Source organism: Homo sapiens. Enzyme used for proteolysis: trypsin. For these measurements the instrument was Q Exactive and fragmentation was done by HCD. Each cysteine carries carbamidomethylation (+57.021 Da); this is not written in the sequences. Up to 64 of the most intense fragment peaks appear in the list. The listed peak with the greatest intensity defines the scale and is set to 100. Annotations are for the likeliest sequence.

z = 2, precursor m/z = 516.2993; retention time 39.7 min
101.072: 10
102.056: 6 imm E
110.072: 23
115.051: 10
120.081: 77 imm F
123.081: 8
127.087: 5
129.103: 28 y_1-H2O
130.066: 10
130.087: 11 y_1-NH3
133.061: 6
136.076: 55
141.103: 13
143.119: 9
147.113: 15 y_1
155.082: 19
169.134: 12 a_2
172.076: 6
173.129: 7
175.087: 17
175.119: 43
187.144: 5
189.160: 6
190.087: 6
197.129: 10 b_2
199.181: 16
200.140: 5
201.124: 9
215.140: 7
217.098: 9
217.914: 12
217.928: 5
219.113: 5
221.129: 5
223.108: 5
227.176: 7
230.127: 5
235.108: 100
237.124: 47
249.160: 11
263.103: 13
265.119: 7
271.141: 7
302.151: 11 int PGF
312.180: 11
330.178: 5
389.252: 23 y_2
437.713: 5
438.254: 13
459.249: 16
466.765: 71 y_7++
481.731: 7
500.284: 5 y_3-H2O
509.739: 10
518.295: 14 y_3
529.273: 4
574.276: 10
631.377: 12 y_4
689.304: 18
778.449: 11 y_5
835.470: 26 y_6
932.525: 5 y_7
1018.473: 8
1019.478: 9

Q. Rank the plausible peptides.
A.
1. VPGFLEK(gg)K: high, 99%

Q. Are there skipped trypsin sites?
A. No, none.